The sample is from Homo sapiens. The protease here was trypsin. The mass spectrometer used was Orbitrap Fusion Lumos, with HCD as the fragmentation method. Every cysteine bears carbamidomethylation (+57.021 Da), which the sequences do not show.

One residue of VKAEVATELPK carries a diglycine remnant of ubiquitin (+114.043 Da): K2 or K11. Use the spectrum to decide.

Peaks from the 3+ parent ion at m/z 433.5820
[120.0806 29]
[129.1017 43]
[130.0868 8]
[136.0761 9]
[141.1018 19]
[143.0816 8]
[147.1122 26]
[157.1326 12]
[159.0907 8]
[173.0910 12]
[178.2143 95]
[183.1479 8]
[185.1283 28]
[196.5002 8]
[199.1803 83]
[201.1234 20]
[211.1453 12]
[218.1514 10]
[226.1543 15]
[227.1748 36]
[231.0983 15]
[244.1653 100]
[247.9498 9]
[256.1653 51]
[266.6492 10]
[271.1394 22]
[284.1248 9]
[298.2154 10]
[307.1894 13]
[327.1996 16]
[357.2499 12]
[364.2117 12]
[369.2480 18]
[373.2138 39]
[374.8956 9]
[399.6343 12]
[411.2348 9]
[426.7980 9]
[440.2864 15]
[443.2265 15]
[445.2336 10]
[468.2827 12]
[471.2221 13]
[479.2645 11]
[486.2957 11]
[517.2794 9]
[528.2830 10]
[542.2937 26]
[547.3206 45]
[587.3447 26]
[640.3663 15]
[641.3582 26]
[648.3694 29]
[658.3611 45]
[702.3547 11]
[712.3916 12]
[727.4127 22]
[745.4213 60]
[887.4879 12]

A fit to y2+ at 244.1653, y5+ at 587.3447 and b5+ at 641.3582 is obtained with K2 and not with K11. K2 carries the modification: VK(+114.04)AEVATELPK.

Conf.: 99%
Fragment annotation:
- y1-H2O+, 129.1017
- y1-NH3+, 130.0868
- y1+, 147.1122
- y2-H2O+, 226.1543
- y2+, 244.1653
- y3+, 357.2499
- int. K(+114.04)AE, 443.2265
- y4-H2O+, 468.2827
- y9++, 479.2645
- y4+, 486.2957
- b9++, 528.2830
- b4+, 542.2937
- y5+, 587.3447
- y6-H2O+, 640.3663
- b5+, 641.3582
- b6+, 712.3916